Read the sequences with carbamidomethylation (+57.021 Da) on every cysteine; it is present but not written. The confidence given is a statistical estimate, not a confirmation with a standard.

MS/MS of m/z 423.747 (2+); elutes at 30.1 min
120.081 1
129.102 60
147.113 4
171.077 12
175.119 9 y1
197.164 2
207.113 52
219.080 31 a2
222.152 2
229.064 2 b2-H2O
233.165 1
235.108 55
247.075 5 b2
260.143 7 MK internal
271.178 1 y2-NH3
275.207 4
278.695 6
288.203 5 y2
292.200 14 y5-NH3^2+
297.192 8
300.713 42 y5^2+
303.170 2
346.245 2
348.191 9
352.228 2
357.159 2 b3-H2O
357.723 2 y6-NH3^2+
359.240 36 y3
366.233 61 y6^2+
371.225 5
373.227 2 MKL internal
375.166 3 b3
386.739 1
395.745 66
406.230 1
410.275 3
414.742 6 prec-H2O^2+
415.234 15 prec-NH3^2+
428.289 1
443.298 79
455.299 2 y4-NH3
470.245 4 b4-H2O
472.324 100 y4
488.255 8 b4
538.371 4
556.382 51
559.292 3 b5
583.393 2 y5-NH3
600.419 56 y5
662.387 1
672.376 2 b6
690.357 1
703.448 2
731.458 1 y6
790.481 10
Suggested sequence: DMKLALR (99%)
PTMs: none
Matched intensity: 48%
Cleavages seen: 6 of 6
Precursor neutral mass: 845.479 Da
Residues whose order the peaks leave open: none

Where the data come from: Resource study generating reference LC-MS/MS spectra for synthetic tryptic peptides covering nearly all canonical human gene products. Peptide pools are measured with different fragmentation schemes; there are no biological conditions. How were the ions fragmented? By HCD. The peptides are synthetic standards.